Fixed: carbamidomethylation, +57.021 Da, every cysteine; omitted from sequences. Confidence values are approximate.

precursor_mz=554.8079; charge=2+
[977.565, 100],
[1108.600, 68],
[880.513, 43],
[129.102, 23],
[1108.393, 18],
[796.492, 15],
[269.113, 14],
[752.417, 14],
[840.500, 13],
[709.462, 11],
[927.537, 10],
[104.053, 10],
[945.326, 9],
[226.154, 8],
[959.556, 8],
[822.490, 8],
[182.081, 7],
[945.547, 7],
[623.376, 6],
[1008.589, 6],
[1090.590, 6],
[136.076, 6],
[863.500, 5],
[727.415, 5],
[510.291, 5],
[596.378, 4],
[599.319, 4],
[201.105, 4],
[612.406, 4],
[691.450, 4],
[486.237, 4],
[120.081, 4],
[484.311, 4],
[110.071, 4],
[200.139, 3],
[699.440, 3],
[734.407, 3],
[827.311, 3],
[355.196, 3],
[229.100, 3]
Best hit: MPKELKLSY
Match confidence: 99%
Molecular formula: C51H85N11O14S
Mass error: +1.3 ppm
Backbone bonds with an ion: 8 of 8
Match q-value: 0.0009
Neutral mass: 1107.601 Da
Assignments:
m/z 977.565: y8
m/z 1108.600: prec
m/z 880.513: y7
m/z 269.113: y2
m/z 752.417: y6
m/z 840.500: b7
m/z 709.462: internal-PKELKL
m/z 927.537: b8
m/z 104.053: imm(M)
m/z 226.154: internal-PK
m/z 959.556: y8-H2O
m/z 822.490: b7-H2O
m/z 182.081: y1
m/z 623.376: y5
m/z 136.076: imm(Y)
m/z 727.415: b6
m/z 510.291: y4
m/z 596.378: internal-PKELK
m/z 599.319: b5
m/z 201.105: a2
m/z 486.237: b4
m/z 484.311: internal-ELKL
m/z 734.407: y6-H2O
m/z 355.196: internal-PKE
m/z 229.100: b2

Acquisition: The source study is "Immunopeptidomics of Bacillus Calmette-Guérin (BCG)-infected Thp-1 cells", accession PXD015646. PMA-differentiated THP-1 cells infected with BCG-GFP; lysis, immunoprecipitation with W6/32 (HLA class I), acid elution, RP-HPLC cleanup into two pooled fractions (odd/even); nanoLC-MS/MS on Orbitrap Fusion Lumos, HCD, searched with no enzyme specificity. These peptides were analyzed without prior protease digestion. The instrument in this experiment was Orbitrap Fusion Lumos.